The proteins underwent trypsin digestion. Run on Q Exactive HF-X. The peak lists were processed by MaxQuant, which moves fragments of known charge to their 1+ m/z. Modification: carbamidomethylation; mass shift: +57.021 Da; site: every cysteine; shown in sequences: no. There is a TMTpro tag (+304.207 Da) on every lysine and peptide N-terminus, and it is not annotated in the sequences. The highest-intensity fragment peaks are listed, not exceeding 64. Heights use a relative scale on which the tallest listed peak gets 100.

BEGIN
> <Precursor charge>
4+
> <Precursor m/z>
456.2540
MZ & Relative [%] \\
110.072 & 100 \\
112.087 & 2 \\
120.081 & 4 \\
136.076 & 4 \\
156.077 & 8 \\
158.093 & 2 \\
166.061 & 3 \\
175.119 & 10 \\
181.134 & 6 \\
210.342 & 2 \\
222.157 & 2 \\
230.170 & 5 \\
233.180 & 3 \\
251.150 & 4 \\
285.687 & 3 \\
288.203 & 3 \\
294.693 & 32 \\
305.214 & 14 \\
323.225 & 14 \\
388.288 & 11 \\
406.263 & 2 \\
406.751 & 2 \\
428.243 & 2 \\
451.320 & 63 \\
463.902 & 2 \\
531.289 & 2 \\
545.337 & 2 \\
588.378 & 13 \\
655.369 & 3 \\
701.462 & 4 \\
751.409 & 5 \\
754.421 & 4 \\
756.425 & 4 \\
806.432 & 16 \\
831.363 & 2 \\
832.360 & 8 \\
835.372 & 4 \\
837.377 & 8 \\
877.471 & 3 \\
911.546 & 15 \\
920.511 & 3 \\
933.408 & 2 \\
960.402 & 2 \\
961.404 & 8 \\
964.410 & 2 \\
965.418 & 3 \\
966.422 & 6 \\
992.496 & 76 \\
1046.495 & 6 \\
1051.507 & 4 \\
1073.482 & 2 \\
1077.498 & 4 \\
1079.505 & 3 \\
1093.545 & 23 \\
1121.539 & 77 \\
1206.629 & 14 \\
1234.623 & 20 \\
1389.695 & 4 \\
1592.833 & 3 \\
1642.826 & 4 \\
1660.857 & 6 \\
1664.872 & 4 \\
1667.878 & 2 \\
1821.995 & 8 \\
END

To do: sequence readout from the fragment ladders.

In neutral form, the 4+ precursor at m/z 456.2540 has a mass of 1820.987 Da.

Beginning at water plus a proton (19.018), read the y ions from the C-terminus:
y1 451.320: +432.302 = K(+304.21)
y2 588.378: +137.058 = H
y3 701.462: +113.084 = L/I
Interval from the last y ion to the full peptide (MH+): 1120.53 = residues not identified by this step

With a proton (1.007) as the starting point, the b ladder from the N-terminus reads:
b1 406.263: +405.256 = T with the terminal +304.21
b(n) 806.432: +400.169 = residues not identified by this step
b(n) 877.471: +71.039 = A
b(n) 992.496: +115.025 = D
b(n) 1121.539: +129.043 = E
b(n) 1234.623: +113.084 = L/I
From the final b ion to the whole peptide (MH+ minus water): 569.36 = a gap consistent with H + K(+304.21)

So far the sequence reads T[gap 400.169]ADELHK, with masses in place of the unread parts. Mass does not tell L from I, so L stands for either.

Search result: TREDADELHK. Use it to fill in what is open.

RED accounts for the 400.169 gap (calc. 400.171).
Total: 1820.988 Da calculated, 1820.987 Da from the precursor.

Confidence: confident, 99%
Annotation:
110.072  imm(H)
112.087  imm(R-NH3)
251.150  int(LH)
294.693  y2^2+
305.214  tag ion
406.263  b1
406.751  y4-H2O^2+
451.320  y1
545.337  b2-NH3
588.378  y2
701.462  y3
806.432  b4
877.471  b5
992.496  b6
1093.545  a7
1121.539  b7
1206.629  a8
1234.623  b8
1821.995  precursor